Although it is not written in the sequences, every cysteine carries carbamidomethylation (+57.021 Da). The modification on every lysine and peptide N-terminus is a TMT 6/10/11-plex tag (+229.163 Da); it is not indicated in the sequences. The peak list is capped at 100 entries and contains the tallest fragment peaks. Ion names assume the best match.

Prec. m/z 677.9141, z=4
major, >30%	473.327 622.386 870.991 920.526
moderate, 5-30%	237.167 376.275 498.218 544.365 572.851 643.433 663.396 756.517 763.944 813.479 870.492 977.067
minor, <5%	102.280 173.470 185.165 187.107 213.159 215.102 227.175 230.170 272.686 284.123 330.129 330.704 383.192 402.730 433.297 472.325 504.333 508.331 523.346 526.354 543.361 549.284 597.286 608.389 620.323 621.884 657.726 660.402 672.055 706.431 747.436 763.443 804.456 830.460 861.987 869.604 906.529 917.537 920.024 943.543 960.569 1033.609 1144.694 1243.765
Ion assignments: 376.275: y1, 473.327: y2, 237.167: y2^2+, 544.365: y3, 272.686: y3^2+, 643.433: y4, 756.517: y5, 869.604: y6, 508.331: b5^2+, 1144.694: b6, 572.851: b6^2+, 1243.765: b7, 622.386: b7^2+, 706.431: b9^2+, 763.944: b10^2+, 813.479: b11^2+, 870.991: b12^2+, 920.526: b13^2+, 977.067: b14^2+, 1033.609: b15^2+, 526.354: y3-H2O, 861.987: b12-H2O^2+, 185.165: int. VI-CO, 187.107: int. DV-CO, 213.159: int. VI, 215.102: int. DV, 227.175: int. IL, 284.123: int. PAD, 330.129: int. DVD, 383.192: int. VPAD, 498.218: int. PADVD, 597.286: int. PADVDV, 230.170: tag ion
Match: DLTKVEVPADVDVILVAPK (prob. 99%)
Monoisotopic mass: 2707.6344 Da
Precursor error: -2.6 ppm
Share of listed intensity explained: 85%
Cleavages seen: 13 of 18
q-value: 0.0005
Protein: Ketol-acid reductoisomerase, mitochondrial (CTHT_0051680, G0SDG3)
Protein's organism: Chaetomium thermophilum

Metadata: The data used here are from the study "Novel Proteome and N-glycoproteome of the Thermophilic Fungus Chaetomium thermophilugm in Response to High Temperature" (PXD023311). The material is from Thermochaetoides thermophila. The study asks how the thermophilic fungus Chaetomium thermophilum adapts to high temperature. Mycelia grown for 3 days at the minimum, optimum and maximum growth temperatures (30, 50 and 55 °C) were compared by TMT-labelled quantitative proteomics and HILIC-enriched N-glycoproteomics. Experimental condition: strain: CGMCC 3.17990; material: mycelium; medium: CCM medium; time: 3 days growth; temperature: 30, 50 and 55 °C mixed in one TMT set; fraction: 5. Digestion was done with trypsin. The peptide ions were fragmented by HCD; the mass spectrometer was Q Exactive Plus.